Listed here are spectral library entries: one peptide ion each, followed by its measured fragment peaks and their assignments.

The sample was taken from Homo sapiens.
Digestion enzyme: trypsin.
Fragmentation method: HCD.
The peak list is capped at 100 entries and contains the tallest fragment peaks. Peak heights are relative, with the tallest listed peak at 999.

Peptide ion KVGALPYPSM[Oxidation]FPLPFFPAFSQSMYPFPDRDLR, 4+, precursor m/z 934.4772
101.072(30) (Q immonium)
110.072(27)
115.087(50)
120.081(254) (F immonium)
129.103(106) (internal VG-CO)
133.061(27)
136.076(28) (Y immonium)
141.103(22) (internal PA-CO)
157.098(22) (internal VG)
167.082(23)
169.098(19) (internal PA)
175.120(60) (y1)
183.150(213)
185.166(23)
211.145(59) (b2-NH3)
213.160(20)
217.134(193) (internal FP-CO)
228.135(58) (internal VGA)
233.129(89) (internal PY-CO)
242.151(21) (internal GAL)
245.129(257) (internal FP)
261.124(71) (internal PY)
267.117(20)
288.204(519) (y2)
313.224(21)
314.118(38) (internal PSM[Oxidation]-H2O)
332.128(40) (internal PSM[Oxidation])
341.219(30) (internal VGAL)
349.155(34)
356.230(50) (b4)
358.214(34) (internal FPL)
364.203(21)
389.183(29)
392.198(142) (internal PFF)
441.320(21) (a5)
451.202(26)
453.283(19)
469.315(215) (b5)
479.197(78) (internal PSM[Oxidation]F)
502.268(22)
521.775(28) (b10-H2O 2+)
530.781(38) (b10 2+)
559.333(61) (y4)
566.368(79) (b6)
590.317(39)
592.246(42) (internal PYPSM[Oxidation])
595.309(22) (b11-H2O 2+)
601.337(19)
602.337(26) (internal PLPFF)
604.315(56) (b11 2+)
609.273(19)
620.842(20)
638.844(49)
641.352(21)
642.980(22) (y16 3+)
652.841(67) (b12 2+)
675.317(29)
679.452(23)
689.335(69) (internal PSM[Oxidation]FPL)
692.337(26)
695.385(21)
709.886(26)
711.320(22)
713.437(20)
729.432(306) (b7)
739.315(137) (internal PYPSM[Oxidation]F)
773.376(56) (y19 3+)
806.385(35) (y13 2+)
826.485(28) (b8)
836.367(20)
852.399(45)
878.439(20)
879.921(48) (y14 2+)
891.482(20)
892.445(24) (y22 3+)
895.507(35) (b9-H2O)
913.517(48) (b9)
915.439(25) (y15 2+)
949.451(87)
963.965(530) (y16 2+)
996.554(40) (b10-CH4SO)
998.509(20) (y8-NH3)
1015.961(20)
1037.499(137) (y17 2+)
1038.001(204) (y17 2+ iso1)
1044.557(27)
1060.553(148) (b10)
1111.034(100) (y18 2+)
1143.623(56) (b11-CH4SO)
1151.550(40)
1159.561(999) (y19 2+)
1179.627(27) (a11)
1207.622(282) (b11)
1216.102(78) (y20 2+)
1216.604(139) (y20 2+ iso1)
1264.629(370) (y21 2+)
1338.162(63) (y22 2+)
1353.761(40) (b13-CH4SO)
1417.759(160) (b13)
1639.726(30)
Confidence in the match: 99%